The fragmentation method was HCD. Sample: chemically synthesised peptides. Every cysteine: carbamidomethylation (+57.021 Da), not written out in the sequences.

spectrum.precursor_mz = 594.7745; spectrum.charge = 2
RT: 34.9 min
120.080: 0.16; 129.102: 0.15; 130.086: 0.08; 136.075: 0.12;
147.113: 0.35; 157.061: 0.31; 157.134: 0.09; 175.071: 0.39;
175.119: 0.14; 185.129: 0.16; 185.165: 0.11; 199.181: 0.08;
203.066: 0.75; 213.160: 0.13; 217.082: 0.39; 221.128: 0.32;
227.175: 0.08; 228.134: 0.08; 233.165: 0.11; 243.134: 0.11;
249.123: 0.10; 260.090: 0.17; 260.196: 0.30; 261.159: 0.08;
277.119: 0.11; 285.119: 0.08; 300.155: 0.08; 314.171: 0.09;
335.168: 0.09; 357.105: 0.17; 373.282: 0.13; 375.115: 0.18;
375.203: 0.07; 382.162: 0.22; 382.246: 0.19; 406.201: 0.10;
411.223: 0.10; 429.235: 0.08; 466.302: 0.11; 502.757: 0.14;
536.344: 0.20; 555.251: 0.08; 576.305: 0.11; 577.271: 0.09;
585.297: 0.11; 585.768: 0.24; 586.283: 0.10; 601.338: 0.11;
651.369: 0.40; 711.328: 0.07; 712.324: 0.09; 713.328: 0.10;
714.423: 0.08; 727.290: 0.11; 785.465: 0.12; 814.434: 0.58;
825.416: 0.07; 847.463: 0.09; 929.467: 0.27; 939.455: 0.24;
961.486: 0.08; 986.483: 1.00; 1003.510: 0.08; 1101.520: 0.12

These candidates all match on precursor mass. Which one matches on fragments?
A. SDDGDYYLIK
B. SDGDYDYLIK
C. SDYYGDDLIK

The answer is B. Matches among the b and y ions: 9 for A, 12 for B and 6 for C.

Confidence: 99%
What each peak is:
* 129.102 = y1-H2O
* 130.086 = y1-NH3
* 136.075 = imm. Y
* 147.113 = y1
* 175.071 = a2
* 199.181 = int(LI-CO)
* 203.066 = b2
* 227.175 = int(LI)
* 260.090 = b3
* 260.196 = y2
* 357.105 = b4-H2O
* 373.282 = y3
* 375.115 = b4
* 536.344 = y4
* 585.768 = p-H2O++
* 651.369 = y5
* 814.434 = y6
* 929.467 = y7
* 986.483 = y8
* 1101.520 = y9